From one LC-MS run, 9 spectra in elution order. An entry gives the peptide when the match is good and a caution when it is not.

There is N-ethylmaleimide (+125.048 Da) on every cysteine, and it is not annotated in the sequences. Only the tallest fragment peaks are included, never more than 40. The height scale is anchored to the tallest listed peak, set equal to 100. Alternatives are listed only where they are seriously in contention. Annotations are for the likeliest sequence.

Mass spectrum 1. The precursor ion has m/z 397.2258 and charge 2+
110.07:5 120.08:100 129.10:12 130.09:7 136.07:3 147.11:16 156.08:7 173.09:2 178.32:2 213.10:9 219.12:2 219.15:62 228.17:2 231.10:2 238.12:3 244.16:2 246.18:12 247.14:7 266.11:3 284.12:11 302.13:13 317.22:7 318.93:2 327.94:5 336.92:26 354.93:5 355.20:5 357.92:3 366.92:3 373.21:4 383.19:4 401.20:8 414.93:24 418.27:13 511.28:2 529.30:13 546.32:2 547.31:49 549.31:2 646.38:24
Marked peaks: 147.11 (y1); 246.18 (y2); 317.22 (y3); 418.27 (y4); 547.31 (y5); 646.38 (y6); 247.14 (b2); 129.10 (y1-H2O); 130.09 (y1-NH3); 228.17 (y2-H2O); 529.30 (y5-H2O); 219.15 (a2); 173.09 (int. TA); 231.10 (int. ET); 284.12 (int. ETA-H2O); 302.13 (int. ETA); 401.20 (int. VETA); 120.08 (immonium F)
Best hit: FVETAVK
Estimated confidence: 0.98
Calculated mass: 792.4382 Da
Order not fixed by the main ion series: none

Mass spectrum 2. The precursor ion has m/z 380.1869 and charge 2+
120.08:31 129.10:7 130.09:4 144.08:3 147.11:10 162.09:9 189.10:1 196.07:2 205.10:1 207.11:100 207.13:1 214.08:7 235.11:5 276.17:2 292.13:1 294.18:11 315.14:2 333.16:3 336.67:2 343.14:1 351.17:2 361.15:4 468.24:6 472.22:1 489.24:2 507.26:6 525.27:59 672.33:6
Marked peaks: 147.11 (y1); 294.18 (y2); 468.24 (y4); 525.27 (y5); 672.33 (y6); 336.67 (y6^2+); 235.11 (b2); 292.13 (b3); 129.10 (y1-H2O); 130.09 (y1-NH3); 276.17 (y2-H2O); 507.26 (y5-H2O); 361.15 (b4-H2O); 207.11 (a2); 205.10 (int. FG); 120.08 (immonium F)
Best hit: SFGSSFK
Estimated confidence: 0.80

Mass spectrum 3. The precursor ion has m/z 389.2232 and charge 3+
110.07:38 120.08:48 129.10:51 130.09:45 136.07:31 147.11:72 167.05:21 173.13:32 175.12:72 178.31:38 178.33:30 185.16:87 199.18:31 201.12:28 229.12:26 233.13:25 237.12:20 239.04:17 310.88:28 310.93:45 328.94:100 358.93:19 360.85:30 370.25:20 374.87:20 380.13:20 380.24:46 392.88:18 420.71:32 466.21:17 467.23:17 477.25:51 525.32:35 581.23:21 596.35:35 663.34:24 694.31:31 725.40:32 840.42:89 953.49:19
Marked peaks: 147.11 (y1); 525.32 (y4); 596.35 (y5); 725.40 (y6); 840.42 (y7); 420.71 (y7^2+); 953.49 (y8); 477.25 (y8^2+); 129.10 (y1-H2O); 130.09 (y1-NH3); 370.25 (y3-H2O); 185.16 (a2); 110.07 (immonium H)
Best hit: VILDEAHQIK
Estimated confidence: 0.99
Calculated mass: 1164.6503 Da
Order not fixed by the main ion series: V1-I2, H7-I9

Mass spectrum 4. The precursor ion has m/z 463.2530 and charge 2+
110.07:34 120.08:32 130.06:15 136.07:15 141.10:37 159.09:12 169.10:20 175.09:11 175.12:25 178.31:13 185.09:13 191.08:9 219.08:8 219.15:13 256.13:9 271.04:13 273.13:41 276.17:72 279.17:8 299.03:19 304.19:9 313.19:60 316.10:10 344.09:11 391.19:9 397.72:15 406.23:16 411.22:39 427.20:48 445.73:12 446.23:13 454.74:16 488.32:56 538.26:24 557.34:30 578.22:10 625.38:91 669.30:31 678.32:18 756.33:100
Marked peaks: 175.12 (y1); 488.32 (y4); 625.38 (y5); 313.19 (y5^2+); 406.23 (y6^2+); 304.19 (y5-H2O^2+); 397.72 (y6-NH3^2+); 273.13 (a2); 454.74 (p-NH3^2+); 110.07 (immonium H); 159.09 (immonium W)
Best hit: NWHSILR
Estimated confidence: 0.70
Likely co-fragmented peptide: APSMFDTR (2+), giving 169.10 (b2); 256.13 (b3); 276.17 (y2); 391.19 (y3); 538.26 (y4); 669.30 (y5); 756.33 (y6)

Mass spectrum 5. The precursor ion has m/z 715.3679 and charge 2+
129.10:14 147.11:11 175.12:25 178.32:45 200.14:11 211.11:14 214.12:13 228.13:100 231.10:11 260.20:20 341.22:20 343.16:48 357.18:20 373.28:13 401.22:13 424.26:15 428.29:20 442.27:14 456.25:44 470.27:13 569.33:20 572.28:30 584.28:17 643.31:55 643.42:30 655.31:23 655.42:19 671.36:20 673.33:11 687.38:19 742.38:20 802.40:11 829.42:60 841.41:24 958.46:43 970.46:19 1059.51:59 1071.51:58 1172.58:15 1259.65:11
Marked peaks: nothing assigned
Best hit: none found

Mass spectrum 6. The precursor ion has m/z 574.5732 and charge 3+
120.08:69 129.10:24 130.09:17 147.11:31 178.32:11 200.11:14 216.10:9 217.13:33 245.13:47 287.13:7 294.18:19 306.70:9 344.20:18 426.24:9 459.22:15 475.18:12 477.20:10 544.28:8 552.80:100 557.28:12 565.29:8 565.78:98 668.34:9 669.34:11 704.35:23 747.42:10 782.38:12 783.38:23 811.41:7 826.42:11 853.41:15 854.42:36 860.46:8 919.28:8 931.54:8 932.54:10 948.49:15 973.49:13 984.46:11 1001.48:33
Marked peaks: nothing assigned
Best hit: no confident match

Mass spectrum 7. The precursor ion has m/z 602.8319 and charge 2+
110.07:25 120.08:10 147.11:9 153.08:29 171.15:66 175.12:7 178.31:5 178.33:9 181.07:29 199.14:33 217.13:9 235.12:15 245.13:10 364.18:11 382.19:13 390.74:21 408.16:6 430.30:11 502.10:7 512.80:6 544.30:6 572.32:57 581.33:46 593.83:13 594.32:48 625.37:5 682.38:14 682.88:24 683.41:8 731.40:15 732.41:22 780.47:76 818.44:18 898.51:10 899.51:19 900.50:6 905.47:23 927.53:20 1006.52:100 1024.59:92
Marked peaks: 147.11 (y1); 430.30 (y4); 731.40 (y6); 818.44 (y7); 905.47 (y8); 1006.52 (y9); 199.14 (b2); 544.30 (y10-H2O^2+); 171.15 (a2); 593.83 (p-H2O^2+); 594.32 (p-NH3^2+)
Best hit: VVTSSWDGLIK
Estimated confidence: 0.95
Calculated mass: 1203.6499 Da
Order not fixed by the main ion series: W6-D7, G8-I10

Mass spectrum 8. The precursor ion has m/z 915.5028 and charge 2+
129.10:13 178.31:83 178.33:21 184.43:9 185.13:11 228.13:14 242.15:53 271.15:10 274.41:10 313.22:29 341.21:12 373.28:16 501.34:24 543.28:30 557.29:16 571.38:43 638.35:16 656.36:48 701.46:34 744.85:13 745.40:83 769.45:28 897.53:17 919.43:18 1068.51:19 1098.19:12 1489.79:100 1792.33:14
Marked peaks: 373.28 (y3); 571.38 (y5); 1489.79 (y13); 745.40 (y13^2+); 185.13 (b2); 242.15 (b3); 341.21 (b4); 129.10 (y1-H2O); 769.45 (y7-H2O); 313.22 (a4)
Best hit: ALGVPTFQQTTDPTLLK
Estimated confidence: 0.90
Calculated mass: 1828.9935 Da
Order not fixed by the main ion series: A1-L2, P5-D12, P13-T14, L15-K17

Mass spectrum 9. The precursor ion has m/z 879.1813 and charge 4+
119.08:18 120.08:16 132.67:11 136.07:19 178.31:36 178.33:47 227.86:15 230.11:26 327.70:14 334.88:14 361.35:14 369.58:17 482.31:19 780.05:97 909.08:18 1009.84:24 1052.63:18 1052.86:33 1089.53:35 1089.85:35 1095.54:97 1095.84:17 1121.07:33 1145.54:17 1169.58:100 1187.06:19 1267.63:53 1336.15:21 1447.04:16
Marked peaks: 482.31 (y4); 1121.07 (y19^2+); 1169.58 (y20^2+); 780.05 (y20^3+); 1267.63 (y22^2+); 1336.15 (y23^2+); 1009.84 (y26^3+); 1052.86 (y27^3+); 1095.54 (y28^3+); 230.11 (b2); 1089.53 (y9-H2O); 120.08 (immonium F); 136.07 (immonium Y)
Best hit: TQQEQIDHPVPPSVSEYRFPASFDEFPPLR
Estimated confidence: 0.90
Calculated mass: 3512.7001 Da
Order not fixed by the main ion series: T1-Q2, Q5-D7, P9-V10, P12-F26, P27-R30

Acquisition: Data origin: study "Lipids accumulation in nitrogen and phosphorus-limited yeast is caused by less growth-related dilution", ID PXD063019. The study's record names Yarrowia lipolytica and Rhodotorula toruloides. Protease for the digest: trypsin. The fragments were produced by HCD.